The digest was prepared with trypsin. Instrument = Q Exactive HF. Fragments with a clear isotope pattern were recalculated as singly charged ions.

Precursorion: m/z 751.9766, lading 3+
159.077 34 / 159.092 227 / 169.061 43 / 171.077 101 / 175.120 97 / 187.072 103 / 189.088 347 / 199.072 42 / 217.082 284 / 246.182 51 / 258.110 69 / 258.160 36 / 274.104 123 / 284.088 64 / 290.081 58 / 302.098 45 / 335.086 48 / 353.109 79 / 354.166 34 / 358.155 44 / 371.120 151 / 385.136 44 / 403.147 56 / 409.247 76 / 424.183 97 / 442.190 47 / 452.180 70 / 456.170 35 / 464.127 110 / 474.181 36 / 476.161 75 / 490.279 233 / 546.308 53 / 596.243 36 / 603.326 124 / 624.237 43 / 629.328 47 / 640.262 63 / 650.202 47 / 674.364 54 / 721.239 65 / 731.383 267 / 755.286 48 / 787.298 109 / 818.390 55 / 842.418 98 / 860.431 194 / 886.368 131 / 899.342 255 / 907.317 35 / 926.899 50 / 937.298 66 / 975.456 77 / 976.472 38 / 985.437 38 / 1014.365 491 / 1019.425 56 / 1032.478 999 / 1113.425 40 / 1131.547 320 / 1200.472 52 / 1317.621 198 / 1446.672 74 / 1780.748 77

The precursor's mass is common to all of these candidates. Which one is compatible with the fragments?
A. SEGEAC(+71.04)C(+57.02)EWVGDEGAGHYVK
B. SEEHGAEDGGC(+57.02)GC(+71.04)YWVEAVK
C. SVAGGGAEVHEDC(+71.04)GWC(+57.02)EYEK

SEGEAC(+71.04)C(+57.02)EWVGDEGAGHYVK, candidate A.

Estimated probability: 90%
Peak identities: 246.18 [y2], 409.25 [y3], 546.31 [y4], 603.33 [y5], 674.36 [y6], 731.38 [y7], 860.43 [y8], 975.46 [y9], 1032.48 [y10], 1131.55 [y11], 1317.62 [y12], 1446.67 [y13], 1780.75 [y15], 1019.43 [y18^2], 217.08 [b2], 274.10 [b3], 403.15 [b4], 474.18 [b5], 937.30 [b8], 842.42 [y8-H2O], 199.07 [b2-H2O], 385.14 [b4-H2O], 456.17 [b5-H2O], 189.09 [a2], 159.08 [int. EG-CO], 169.06 [int. EG-H2O], 187.07 [int. EG], 258.11 [int. GEA], 284.09 [int. GDE-H2O], 290.08 [int. C(+57.02)E], 302.10 [int. GDE], 335.09 [int. C(+71.04)C(+57.02)], 464.13 [int. C(+71.04)C(+57.02)E], 476.16 [int. C(+57.02)EW], 159.09 [Imm-W]